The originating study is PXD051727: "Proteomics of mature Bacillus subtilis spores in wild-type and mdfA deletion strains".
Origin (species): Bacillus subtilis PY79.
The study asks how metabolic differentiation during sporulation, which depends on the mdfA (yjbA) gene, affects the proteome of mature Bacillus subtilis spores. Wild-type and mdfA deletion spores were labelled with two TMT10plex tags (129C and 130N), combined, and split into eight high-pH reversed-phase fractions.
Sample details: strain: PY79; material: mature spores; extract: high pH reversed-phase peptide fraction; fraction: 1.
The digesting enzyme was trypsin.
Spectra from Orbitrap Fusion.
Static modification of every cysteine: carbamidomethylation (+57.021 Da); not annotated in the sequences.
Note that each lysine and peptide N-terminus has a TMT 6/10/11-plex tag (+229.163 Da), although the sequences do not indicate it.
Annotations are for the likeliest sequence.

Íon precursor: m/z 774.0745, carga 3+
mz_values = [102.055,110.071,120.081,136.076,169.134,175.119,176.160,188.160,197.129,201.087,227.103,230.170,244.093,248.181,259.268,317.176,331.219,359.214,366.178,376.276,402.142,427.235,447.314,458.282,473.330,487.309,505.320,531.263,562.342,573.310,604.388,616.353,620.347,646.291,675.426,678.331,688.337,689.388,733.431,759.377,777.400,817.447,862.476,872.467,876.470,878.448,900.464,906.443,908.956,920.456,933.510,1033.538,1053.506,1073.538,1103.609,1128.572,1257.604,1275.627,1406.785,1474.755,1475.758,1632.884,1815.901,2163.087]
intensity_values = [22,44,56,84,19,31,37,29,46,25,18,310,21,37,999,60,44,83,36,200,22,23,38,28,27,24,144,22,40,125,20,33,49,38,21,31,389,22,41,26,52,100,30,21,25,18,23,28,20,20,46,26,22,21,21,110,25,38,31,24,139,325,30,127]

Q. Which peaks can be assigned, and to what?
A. immonium E (102.06); immonium F (120.08); cleaved tag (230.17); a(1) (331.22); b(1) (359.21); y(1) (376.28); b(2) (458.28); y(2)-18 (487.31); y(2) (505.32); b(3) (573.31); y(3) (620.35); b(4) (688.34); y(4) (733.43); y(5) (862.48); y(6) (933.51); b(7)-17 (1053.51); y(8) (1103.61); b(9)-17 (1257.60); y(10) (1406.79); y(12) (1632.88); b(14) (1815.90)

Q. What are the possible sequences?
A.
* EVDDPERFGIAEIDEK (99%)

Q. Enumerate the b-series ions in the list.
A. b1, b2, b3, b4 and b14.